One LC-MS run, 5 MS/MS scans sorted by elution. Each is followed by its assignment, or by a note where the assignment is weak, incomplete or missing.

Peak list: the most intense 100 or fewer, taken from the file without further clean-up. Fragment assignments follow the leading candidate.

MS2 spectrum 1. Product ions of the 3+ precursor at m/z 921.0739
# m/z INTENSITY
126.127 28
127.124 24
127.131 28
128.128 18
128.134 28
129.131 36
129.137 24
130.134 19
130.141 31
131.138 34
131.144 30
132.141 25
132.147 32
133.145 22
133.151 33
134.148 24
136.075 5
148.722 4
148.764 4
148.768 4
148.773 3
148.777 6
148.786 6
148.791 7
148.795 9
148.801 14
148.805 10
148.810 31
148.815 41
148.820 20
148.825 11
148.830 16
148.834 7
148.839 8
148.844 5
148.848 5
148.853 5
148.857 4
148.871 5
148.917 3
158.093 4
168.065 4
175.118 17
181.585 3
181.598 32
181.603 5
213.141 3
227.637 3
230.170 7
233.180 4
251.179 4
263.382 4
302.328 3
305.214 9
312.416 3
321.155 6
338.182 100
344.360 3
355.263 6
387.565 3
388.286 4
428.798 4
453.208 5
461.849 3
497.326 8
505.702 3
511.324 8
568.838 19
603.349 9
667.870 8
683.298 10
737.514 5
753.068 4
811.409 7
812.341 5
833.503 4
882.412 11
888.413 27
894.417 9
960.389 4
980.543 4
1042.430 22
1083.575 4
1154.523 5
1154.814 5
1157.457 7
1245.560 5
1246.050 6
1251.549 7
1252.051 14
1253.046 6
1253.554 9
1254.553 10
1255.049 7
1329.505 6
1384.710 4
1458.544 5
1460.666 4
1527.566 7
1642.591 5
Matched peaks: -
Assignment: none found

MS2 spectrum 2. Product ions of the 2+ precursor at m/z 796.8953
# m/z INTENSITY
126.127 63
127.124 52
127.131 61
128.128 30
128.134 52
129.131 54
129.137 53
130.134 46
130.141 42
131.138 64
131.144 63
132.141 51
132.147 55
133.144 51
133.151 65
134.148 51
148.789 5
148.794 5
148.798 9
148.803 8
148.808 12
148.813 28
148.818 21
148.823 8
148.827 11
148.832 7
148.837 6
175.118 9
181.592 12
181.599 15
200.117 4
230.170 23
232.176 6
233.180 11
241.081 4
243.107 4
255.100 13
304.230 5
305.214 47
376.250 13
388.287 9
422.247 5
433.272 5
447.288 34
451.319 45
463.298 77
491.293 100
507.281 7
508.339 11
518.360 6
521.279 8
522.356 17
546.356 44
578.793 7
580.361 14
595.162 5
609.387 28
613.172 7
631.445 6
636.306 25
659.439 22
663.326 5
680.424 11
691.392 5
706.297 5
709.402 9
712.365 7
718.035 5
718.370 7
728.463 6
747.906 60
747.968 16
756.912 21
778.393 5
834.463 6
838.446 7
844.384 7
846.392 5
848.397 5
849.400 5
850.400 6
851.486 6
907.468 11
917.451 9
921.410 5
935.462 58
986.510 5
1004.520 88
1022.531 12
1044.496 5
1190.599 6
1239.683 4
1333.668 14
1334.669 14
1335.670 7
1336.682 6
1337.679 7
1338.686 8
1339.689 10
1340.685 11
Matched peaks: 451.319 -> y1+; 580.361 -> y2+; 709.402 -> y3+; 838.446 -> y4+; 491.293 -> b1+; 691.392 -> y3-H2O+; 907.468 -> y5-H3PO4+; 1004.520 -> y6-H3PO4+; 1044.496 -> b6-H3PO4+; 463.298 -> a1+; 747.906 -> precursor-H3PO4++; 305.214 -> cleaved tag; 126.127 -> reporter ion; 127.124 -> reporter ion; 127.131 -> reporter ion; 128.128 -> reporter ion; 128.134 -> reporter ion; 129.131 -> reporter ion; 129.137 -> reporter ion; 130.134 -> reporter ion; 130.141 -> reporter ion; 131.138 -> reporter ion; 131.144 -> reporter ion; 132.141 -> reporter ion; 132.147 -> reporter ion; 133.144 -> reporter ion; 133.151 -> reporter ion; 134.148 -> reporter ion
Assignment: [+304.2071]-WPS[+79.9663]EEEK[+304.2071] (0.95)
Error: -1.2 ppm | Explained intensity: 63% | Bonds covered: 5 of 6 | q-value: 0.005

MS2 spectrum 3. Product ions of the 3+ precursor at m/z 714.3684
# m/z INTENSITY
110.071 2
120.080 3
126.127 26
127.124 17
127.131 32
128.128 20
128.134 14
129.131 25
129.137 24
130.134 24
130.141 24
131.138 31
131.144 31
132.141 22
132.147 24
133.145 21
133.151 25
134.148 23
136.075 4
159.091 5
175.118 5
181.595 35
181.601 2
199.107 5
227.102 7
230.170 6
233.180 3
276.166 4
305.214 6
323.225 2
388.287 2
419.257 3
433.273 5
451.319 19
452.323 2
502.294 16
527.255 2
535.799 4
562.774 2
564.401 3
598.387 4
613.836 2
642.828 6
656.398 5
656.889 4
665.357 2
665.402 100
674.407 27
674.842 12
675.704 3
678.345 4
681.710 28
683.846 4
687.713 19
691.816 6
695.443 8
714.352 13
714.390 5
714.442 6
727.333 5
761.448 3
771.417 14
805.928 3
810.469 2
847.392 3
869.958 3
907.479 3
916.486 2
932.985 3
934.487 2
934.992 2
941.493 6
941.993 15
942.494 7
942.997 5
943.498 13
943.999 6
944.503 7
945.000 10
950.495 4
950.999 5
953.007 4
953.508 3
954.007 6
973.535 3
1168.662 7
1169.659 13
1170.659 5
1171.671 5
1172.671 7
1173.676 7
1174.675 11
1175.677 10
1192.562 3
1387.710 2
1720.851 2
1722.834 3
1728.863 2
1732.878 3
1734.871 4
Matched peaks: 451.319 -> y1+; 564.401 -> y2+; 695.443 -> y3+; 810.469 -> y4+; 973.535 -> y5+; 771.417 -> y10++; 433.273 -> b1+; 805.928 -> y11-H3PO4++; 502.294 -> b2-H3PO4+; 535.799 -> b7-H3PO4++; 674.842 -> b9-H3PO4++; 681.710 -> precursor-H3PO4+++; 136.075 -> Y immonium; 305.214 -> cleaved tag; 126.127 -> reporter ion; 127.124 -> reporter ion; 127.131 -> reporter ion; 128.128 -> reporter ion; 128.134 -> reporter ion; 129.131 -> reporter ion; 129.137 -> reporter ion; 130.134 -> reporter ion; 130.141 -> reporter ion; 131.138 -> reporter ion; 131.144 -> reporter ion; 132.141 -> reporter ion; 132.147 -> reporter ion; 133.145 -> reporter ion; 133.151 -> reporter ion; 134.148 -> reporter ion; 452.323 -> y1+ iso1
Assignment: [+304.2071]-QS[+79.9663]PVTRDYDMLK[+304.2071] (0.98)
Error: -2.4 ppm | Explained intensity: 51% | Bonds covered: 7 of 11 | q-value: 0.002

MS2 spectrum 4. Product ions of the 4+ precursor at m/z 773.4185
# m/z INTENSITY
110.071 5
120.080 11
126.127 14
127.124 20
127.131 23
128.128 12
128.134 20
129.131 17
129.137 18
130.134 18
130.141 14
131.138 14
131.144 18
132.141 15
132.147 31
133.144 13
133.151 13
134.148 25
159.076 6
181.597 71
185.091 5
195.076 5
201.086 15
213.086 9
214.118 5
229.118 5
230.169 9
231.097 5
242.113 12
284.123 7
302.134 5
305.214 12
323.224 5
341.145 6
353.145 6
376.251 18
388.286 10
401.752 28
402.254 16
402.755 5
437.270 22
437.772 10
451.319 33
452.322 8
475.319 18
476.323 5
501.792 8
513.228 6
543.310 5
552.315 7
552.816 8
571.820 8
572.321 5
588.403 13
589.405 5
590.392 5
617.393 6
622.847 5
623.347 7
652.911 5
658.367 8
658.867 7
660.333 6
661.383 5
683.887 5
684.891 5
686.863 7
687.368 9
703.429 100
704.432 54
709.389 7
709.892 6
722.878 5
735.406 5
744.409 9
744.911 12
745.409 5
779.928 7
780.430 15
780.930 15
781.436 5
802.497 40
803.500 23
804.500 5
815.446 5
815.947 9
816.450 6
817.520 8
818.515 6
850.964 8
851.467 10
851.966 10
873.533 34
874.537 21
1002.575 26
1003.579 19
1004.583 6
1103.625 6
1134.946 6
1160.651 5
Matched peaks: -
Assignment: unknown

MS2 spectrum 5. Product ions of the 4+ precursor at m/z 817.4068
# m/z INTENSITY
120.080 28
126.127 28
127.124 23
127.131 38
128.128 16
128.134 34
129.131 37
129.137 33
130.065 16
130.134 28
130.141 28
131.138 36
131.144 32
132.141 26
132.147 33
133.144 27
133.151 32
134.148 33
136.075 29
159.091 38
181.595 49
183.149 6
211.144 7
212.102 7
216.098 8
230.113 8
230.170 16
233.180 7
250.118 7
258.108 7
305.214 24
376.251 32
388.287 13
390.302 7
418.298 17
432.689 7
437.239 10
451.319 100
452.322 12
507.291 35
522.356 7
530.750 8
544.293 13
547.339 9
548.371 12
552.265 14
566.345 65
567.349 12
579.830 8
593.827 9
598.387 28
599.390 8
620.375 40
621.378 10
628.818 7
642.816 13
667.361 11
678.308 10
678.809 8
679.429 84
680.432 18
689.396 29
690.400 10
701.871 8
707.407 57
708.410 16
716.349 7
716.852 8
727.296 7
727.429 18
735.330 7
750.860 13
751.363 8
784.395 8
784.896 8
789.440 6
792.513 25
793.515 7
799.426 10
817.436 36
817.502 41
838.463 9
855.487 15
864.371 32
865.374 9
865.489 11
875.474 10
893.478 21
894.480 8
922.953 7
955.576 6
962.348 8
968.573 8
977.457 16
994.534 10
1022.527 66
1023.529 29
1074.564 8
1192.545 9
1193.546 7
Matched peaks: 451.319 -> y1+; 566.345 -> y2+; 679.429 -> y3+; 792.513 -> y4+; 955.576 -> y5+; 376.251 -> b1+; 507.291 -> b2+; 620.375 -> b3+; 707.407 -> b4+; 893.478 -> b5+; 1022.527 -> b6+; 689.396 -> b4-H2O+; 875.474 -> b5-H2O+; 865.489 -> a5+; 994.534 -> a6+; 183.149 -> int PL-CO; 211.144 -> int PL; 216.098 -> int TN; 437.239 -> int EPPL; 552.265 -> int PPLED; 136.075 -> Y immonium; 159.091 -> W immonium; 305.214 -> cleaved tag; 126.127 -> reporter ion; 127.124 -> reporter ion; 127.131 -> reporter ion; 128.128 -> reporter ion; 128.134 -> reporter ion; 129.131 -> reporter ion; 129.137 -> reporter ion; 130.134 -> reporter ion; 130.141 -> reporter ion; 131.138 -> reporter ion; 131.144 -> reporter ion; 132.141 -> reporter ion; 132.147 -> reporter ion; 133.144 -> reporter ion; 133.151 -> reporter ion; 134.148 -> reporter ion; 452.322 -> y1+ iso1; 567.349 -> y2+ iso1; 621.378 -> b3+ iso1; 680.432 -> y3+ iso1; 690.400 -> b4-H2O+ iso1; 708.410 -> b4+ iso1; 793.515 -> y4+ iso1; 894.480 -> b5+ iso1; 1023.529 -> b6+ iso1
Assignment: [+304.2071]-AMLSWEPPLEDGGS[+79.9663]EITNYIIDK[+304.2071] (0.60); else [+304.2071]-AMLSWEPPLEDGGSEIT[+79.9663]NYIIDK[+304.2071] (0.35)

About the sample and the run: Species of origin: Mus musculus. Urea lysis, reduction/alkylation, Lys-C/trypsin digestion, TMT16plex (heart, kidney) or TMT11plex (liver) labelling with pooled reference channel, Fe-NTA phosphopeptide enrichment; nanoLC on Orbitrap Eclipse/Lumos, SPS-MS3, FAIMS. Sample conditions: strain: Collaborative Cross strains (mixed in multiplex); material: heart; treatment: fasted 6 hours; extract: Fe-NTA phosphopeptide enrichment; multiplexed samples: male and female mice of 58 Collaborative Cross strains plus pooled reference. The proteins had been digested by trypsin. Fragment ions were generated by HCD.